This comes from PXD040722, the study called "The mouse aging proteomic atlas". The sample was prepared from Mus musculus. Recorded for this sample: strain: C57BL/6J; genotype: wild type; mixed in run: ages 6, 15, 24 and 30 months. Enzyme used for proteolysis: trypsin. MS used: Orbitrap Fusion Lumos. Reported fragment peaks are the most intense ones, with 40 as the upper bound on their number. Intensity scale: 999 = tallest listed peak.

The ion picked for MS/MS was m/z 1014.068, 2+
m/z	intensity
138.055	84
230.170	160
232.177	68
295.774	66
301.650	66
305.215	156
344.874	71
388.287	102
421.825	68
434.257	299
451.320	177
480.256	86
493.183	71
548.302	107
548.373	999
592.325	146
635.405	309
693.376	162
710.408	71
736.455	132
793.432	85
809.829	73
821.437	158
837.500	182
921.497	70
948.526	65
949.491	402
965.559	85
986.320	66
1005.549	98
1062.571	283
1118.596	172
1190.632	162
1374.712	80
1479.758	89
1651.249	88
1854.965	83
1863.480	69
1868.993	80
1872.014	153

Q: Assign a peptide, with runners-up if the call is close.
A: [+304.2071]-EGTTQQLQTTSPK[+304.2071]
Est. probability: 0.99

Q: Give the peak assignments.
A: 548.373 y2 | 949.491 b6 | 635.405 y3 | 434.257 b1 | 1062.571 b7 | 837.500 y5 | 451.320 y1 | 693.376 b4 | 1190.632 b8 | 821.437 b5 | 305.215 whole tag | 592.325 b3 | 736.455 y4 | 1005.549 parent-17^2+ | 1479.758 b11 | 965.559 y6 | 793.432 a5 | 1374.712 b10-18 | 921.497 a6 | 948.526 y6-17

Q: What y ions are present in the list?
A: y1, y2, y3, y4, y5 and y6.

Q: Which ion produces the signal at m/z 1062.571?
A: The signal at m/z 1062.571 is annotated b7: the first 7 residues (EGTTQQL), charge 1+.

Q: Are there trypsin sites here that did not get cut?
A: It has none.

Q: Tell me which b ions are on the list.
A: b1, b3, b4, b5, b6, b7, b8 and b11.